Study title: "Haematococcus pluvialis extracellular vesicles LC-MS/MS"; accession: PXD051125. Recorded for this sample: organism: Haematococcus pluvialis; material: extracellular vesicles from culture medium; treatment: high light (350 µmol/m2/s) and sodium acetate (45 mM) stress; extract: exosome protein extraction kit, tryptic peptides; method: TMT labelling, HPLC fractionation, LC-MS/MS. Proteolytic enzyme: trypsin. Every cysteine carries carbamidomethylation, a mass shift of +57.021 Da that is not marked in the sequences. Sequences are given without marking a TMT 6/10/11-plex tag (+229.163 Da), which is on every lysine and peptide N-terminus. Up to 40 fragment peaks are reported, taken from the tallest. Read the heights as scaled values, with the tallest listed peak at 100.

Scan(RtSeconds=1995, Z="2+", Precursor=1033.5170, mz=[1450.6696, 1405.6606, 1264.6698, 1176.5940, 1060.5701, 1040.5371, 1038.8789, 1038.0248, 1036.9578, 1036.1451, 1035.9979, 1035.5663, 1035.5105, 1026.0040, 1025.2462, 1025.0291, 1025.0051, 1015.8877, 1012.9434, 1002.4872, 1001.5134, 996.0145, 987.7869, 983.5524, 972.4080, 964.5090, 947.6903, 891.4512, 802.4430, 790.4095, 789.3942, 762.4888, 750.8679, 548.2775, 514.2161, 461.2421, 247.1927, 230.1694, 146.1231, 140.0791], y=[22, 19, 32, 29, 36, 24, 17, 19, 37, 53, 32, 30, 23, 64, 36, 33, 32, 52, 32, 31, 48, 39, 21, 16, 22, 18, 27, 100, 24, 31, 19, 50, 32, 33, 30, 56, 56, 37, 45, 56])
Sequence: VWTSTQQDETLSGASAR
Reliability: 0.90
Modified residues: only the fixed ones | Calculated mass: 2065.0279 Da | Mass error: -4.1 ppm | Share of listed intensity explained: 24% | Bonds covered: 6 of 16 | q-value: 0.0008 | Source protein: cellulase (HaLaN_20632, A0A699ZJY2) | Measured neutral mass: 2065.019 Da | Stretches of unproven order: V1-T3, S4-Q7, E9-T10, G13-R17
Matched peaks: 230.1694 -> intact tag; 461.2421 -> y5; 548.2775 -> y6; 891.4512 -> y9; 1025.0051 -> p-NH3 2+; 1060.5701 -> b7; 1405.6606 -> b10; 1450.6696 -> y14